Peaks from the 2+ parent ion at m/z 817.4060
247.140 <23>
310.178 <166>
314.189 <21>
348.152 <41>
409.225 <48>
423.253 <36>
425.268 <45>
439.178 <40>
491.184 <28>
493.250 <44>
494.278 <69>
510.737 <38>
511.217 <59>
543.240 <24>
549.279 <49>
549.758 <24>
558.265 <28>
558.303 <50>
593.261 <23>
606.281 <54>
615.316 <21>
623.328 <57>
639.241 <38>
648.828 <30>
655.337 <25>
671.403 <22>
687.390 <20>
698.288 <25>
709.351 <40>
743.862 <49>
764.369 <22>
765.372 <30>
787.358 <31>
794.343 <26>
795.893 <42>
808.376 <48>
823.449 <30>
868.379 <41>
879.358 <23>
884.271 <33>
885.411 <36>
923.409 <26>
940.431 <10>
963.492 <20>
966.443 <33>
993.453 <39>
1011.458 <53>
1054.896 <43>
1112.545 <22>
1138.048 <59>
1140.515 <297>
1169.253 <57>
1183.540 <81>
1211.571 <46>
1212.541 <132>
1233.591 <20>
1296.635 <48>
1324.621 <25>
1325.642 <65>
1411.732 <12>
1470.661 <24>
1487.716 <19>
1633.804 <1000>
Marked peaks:
m/z 310.178: y2
m/z 423.253: y3
m/z 606.281: b10^2
m/z 623.328: y5
m/z 743.862: y12^2
m/z 794.343: b6-17
m/z 823.449: y7
m/z 993.453: b8-18
m/z 1011.458: b8
m/z 1140.515: b9
m/z 1183.540: a10
m/z 1211.571: b10
m/z 1296.635: a11
m/z 1324.621: b11
m/z 1470.661: b12-17
m/z 1487.716: b12
Assignment: FAC[Carbamidomethyl]FERTVEALYK
Conf.: very strong
Monoisotopic mass: 1632.7970 Da
Explained intensity: 28%
Source protein: Solute carrier family 25 member 3 (Slc25a3, Q8VEM8)
Protein positions: 230-242
Organism: Mus musculus
Residues the ladder does not order: A2-R6, T7-V8

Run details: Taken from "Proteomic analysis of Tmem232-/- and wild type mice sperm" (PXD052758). Organism(s): Mus musculus. Cleavage enzyme: trypsin. Which instrument? timsTOF Pro. Fragments with a clear isotope pattern were recalculated as singly charged ions.